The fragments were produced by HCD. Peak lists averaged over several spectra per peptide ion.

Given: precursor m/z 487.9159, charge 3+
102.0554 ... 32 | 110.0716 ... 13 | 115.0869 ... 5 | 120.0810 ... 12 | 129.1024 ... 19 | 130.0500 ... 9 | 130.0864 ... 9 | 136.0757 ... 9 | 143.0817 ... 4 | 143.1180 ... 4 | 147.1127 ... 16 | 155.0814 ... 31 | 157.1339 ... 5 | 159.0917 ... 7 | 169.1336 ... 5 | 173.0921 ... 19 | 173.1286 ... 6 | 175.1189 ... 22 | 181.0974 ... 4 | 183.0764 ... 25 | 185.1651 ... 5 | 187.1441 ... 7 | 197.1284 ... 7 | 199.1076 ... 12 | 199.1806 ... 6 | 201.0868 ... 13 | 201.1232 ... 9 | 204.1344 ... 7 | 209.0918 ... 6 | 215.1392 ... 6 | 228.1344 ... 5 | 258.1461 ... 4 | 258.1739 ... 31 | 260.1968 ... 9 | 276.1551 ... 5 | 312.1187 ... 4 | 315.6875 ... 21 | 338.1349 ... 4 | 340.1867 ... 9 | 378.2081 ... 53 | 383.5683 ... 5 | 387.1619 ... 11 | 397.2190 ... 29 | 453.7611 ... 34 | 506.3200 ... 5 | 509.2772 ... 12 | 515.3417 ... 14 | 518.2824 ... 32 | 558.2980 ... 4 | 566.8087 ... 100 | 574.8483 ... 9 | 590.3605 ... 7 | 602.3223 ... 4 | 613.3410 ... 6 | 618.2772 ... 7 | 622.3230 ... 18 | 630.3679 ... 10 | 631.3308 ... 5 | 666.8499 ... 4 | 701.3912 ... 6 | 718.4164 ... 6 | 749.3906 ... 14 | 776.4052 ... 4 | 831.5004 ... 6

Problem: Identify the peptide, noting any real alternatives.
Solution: EAEPEIYN[Deamidated]AIRR (99%)

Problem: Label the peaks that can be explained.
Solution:
- y_1+ +R, 175.1189
- y_4+ +AIR, 515.3417
- y_4++, 258.1739
- y_5+ +N[Deamidated], 630.3679
- y_5++, 315.6875
- y_6++ +Y, 397.2190
- y_7++ +I, 453.7611
- y_8++ +E, 518.2824
- y_9++ +P, 566.8087
- y_9+++, 378.2081
- y_10++ +E, 631.3308
- y_11++ +A, 666.8499
- b_2+ +EA, 201.0868
- y_5-NH3+, 613.3410
- y_6-NH3+, 776.4052
- y_8-H2O++, 509.2772
- y_9-NH3++, 558.2980
- y_10-H2O++, 622.3230
- b_2-H2O+, 183.0764
- b_3-H2O+, 312.1187
- a_1+, 102.0554
- a_2+, 173.0921
- int PEI, 340.1867
- int PEIYN[Deamidated], 618.2772
- imm Y, 136.0757